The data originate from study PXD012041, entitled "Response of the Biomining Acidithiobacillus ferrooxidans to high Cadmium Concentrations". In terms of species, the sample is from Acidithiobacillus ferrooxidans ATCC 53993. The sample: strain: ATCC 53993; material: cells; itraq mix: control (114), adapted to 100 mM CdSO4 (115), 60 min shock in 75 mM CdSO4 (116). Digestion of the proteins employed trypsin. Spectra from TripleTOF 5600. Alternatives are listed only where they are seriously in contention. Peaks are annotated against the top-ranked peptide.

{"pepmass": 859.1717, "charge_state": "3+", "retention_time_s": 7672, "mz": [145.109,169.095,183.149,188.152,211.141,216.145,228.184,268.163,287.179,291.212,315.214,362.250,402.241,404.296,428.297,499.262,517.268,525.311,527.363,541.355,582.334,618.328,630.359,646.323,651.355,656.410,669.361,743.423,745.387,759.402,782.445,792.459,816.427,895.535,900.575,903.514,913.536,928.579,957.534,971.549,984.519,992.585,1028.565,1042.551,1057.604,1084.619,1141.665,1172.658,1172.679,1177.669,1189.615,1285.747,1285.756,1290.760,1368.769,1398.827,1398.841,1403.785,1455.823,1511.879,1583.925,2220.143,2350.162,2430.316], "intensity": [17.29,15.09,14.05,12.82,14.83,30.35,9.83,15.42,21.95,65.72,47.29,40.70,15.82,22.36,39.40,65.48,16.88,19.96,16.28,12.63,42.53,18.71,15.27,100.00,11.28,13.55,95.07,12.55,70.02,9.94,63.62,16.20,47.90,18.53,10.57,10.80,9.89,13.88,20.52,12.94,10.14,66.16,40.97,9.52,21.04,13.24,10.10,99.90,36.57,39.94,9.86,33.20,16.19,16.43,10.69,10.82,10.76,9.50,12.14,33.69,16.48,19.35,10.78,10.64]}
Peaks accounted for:
y1 +K(itraq4)	291.212
y2 +A	362.250
y3 +Y	525.311
y4 +G	582.334
y5 +S	669.361
y6 +I	782.445
y7 +I	895.535
y8 +P	992.585
y11 +GGA	1177.669
y12 +L	1290.760
b1 +(itraq4)-A	216.145
b2 +V	315.214
b3 +I	428.297
b4 +V	527.363
b5 +E	656.410
b8 +K(itraq4)ED	1172.679
b9 +I	1285.756
b10 +L	1398.841
b13 +GGA	1583.925
b13^2+	792.459
y5-H2O	651.355
a1	188.152
int. AP	169.095
int. K(itraq4)ED-H2O	499.262
int. K(itraq4)ED	517.268
int. VEK(itraq4)E	630.359
cleaved tag	145.109
Suggested sequence: (itraq4)-AVIVEK(itraq4)EDILGGAPIISGYAK(itraq4) 99%
Formula: C110[13C]9H199N26[15N]3O33; Calculated monoisotopic mass: 2574.4998 Da; Mass error: -2.5 ppm; Matched intensity: 51%; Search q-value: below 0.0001; Protein match: CoB--CoM heterodisulfide reductase iron-sulfur subunit A family protein (DN052_09120, A0A2W1KMS7); Species: Acidithiobacillus ferrooxidans; Residues the ladder does not order: K6-D8, G11-A13